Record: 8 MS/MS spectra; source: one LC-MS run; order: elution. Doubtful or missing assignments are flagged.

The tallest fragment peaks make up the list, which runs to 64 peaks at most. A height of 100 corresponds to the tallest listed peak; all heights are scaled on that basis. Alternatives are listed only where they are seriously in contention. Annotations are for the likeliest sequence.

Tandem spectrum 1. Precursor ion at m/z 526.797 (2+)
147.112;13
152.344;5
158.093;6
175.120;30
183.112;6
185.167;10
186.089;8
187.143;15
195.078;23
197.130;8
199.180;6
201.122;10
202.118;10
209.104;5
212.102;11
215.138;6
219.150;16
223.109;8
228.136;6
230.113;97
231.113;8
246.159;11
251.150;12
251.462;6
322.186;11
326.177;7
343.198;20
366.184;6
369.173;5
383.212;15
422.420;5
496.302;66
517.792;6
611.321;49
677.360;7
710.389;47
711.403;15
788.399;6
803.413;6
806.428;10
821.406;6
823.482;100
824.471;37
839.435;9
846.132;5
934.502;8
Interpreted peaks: no ion series assigned
Candidate sequences: not identified

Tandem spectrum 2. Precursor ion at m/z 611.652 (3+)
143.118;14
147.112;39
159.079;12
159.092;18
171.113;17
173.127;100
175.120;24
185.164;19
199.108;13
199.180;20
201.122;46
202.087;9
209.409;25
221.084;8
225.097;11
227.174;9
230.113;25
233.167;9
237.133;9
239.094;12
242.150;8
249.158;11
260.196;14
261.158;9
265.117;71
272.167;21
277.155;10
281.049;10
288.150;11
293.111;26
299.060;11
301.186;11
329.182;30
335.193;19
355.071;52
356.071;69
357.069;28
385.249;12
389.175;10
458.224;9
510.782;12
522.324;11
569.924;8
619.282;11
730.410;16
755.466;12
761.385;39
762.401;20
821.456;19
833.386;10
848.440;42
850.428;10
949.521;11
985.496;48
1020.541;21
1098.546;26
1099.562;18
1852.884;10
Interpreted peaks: no ion series assigned
Candidate sequences: no confident match

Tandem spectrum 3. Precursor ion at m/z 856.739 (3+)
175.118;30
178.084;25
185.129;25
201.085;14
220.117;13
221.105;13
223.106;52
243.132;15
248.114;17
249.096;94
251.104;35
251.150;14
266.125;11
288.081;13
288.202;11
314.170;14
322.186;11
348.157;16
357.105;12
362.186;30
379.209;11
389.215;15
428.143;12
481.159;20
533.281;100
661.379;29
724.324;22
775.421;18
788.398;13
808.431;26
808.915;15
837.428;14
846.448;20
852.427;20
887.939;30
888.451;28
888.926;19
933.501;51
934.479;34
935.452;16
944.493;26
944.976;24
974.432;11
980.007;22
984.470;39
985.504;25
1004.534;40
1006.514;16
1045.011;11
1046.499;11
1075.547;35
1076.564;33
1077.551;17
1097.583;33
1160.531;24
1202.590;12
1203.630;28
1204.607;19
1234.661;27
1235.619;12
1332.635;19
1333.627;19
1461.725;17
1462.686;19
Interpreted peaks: no ion series assigned
Candidate sequences: none found

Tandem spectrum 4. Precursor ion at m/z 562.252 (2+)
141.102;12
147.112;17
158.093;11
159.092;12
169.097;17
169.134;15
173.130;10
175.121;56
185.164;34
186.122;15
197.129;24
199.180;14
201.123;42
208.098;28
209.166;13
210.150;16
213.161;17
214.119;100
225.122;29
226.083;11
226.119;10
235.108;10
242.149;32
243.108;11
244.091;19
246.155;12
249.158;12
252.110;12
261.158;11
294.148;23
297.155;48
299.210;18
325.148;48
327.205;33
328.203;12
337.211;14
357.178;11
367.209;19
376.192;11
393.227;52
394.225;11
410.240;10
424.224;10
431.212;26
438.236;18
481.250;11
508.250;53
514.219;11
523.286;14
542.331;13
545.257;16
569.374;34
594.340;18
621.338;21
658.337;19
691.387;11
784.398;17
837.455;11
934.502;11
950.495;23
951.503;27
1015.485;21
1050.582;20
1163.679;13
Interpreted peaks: no ion series assigned
Candidate sequences: no reliable match

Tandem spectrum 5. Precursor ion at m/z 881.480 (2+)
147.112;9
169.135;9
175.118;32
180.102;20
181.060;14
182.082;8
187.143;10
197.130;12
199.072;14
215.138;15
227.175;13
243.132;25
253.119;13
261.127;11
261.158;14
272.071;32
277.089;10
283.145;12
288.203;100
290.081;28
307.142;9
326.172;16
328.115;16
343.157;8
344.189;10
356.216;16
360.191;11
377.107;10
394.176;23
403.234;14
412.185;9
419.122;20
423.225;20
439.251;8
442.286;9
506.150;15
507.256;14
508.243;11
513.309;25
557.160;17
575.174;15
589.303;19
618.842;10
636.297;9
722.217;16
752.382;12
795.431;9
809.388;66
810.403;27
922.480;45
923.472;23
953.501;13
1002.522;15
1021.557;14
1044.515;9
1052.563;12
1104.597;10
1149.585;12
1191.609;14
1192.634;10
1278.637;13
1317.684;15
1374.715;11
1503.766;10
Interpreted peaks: 175.118 (y1), 227.175 (b2), 288.203 (y2), 356.216 (b3), 439.251 (b4-18), 1191.609 (b10)
Candidate sequences: {"LLETLSEYEIVSPIR": "tentative, 50%"}

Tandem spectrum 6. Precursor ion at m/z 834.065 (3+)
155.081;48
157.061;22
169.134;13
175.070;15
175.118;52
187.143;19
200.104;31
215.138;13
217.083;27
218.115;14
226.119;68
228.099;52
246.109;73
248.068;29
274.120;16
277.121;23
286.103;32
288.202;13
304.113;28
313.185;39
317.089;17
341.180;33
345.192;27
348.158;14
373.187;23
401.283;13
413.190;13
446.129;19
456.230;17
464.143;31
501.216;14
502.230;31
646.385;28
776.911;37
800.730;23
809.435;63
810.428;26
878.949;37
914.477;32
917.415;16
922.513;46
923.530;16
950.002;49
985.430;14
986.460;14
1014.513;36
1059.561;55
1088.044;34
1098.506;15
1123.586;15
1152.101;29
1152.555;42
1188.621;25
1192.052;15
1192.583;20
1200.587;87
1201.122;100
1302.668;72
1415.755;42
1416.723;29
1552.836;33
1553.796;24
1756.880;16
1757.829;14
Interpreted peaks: no ion series assigned
Candidate sequences: not identified
Several fragments fit a peptide of similar m/z: SGTIC(+57.02)SSELPGAFEAAGFHLNEHLYNMIIR, 4+, precursor 834.40. Ions: 175.118 (y1), 246.109 (b3), 288.202 (y2), 809.435 (y6), 922.513 (y7), 1188.621 (y9), 1302.668 (y10), 1415.755 (y11)

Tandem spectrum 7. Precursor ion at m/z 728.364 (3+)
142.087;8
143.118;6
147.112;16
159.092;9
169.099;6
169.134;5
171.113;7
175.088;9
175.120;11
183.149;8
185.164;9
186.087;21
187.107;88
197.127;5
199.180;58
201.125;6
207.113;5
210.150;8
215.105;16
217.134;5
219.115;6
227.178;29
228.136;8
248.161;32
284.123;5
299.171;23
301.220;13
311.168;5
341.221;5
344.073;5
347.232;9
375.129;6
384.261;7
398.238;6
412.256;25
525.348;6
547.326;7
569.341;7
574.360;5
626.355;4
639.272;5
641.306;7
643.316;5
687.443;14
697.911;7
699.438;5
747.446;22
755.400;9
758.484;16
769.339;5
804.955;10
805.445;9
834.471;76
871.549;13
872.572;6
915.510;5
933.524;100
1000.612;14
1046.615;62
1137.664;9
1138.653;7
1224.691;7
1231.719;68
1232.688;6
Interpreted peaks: no ion series assigned
Candidate sequences: no peptide assigned

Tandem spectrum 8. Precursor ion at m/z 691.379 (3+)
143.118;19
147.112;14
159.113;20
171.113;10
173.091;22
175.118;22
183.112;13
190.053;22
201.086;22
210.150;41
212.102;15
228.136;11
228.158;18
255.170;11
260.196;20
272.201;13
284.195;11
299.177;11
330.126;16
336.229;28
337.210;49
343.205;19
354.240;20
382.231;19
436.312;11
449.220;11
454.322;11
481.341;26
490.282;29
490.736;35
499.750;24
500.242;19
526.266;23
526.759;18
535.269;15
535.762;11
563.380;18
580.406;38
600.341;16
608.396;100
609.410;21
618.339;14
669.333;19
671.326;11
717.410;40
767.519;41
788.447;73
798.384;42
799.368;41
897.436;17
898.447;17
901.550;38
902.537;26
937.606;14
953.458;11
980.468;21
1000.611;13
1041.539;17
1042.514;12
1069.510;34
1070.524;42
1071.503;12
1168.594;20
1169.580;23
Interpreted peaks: no ion series assigned
Candidate sequences: unknown

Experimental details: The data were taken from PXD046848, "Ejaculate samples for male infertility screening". Material from Homo sapiens was analysed. The digesting enzyme was trypsin. Acquisition instrument: Q Exactive HF.